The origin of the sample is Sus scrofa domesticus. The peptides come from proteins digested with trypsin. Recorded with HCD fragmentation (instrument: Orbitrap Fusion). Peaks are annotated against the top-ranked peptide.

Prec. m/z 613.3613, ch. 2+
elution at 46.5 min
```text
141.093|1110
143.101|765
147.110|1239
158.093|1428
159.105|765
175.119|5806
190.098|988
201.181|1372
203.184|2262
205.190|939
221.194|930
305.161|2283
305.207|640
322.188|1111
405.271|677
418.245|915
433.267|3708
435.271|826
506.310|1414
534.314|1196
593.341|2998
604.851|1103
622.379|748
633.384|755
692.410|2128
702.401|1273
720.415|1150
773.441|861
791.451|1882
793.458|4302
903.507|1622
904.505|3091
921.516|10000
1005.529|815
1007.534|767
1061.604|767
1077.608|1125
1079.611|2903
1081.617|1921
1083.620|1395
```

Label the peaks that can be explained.
y1+ (175.119), y2+ (322.188), y3+ (435.271), y4+ (506.310), y5+ (593.341), y6+ (692.410), y7+ (793.458), b1+ (433.267), b2+ (534.314), b3+ (633.384), b4+ (720.415), b5+ (791.451), y1-NH3+ (158.093), y2-NH3+ (305.161), y3-NH3+ (418.245), b4-H2O+ (702.401), b5-H2O+ (773.441), a1+ (405.271), precursor-NH3++ (604.851)

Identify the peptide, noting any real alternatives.
[iTRAQ8plex]-QTVSALFR (0.99)

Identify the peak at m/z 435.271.
The ion observed at m/z 435.271 is y3+. It represents the last 3 residues (LFR), charge 1+.

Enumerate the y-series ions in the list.
y1, y2, y3, y4, y5, y6 and y7.

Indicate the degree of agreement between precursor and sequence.
The error is -4.3 ppm, given a calculated m/z of 613.3639.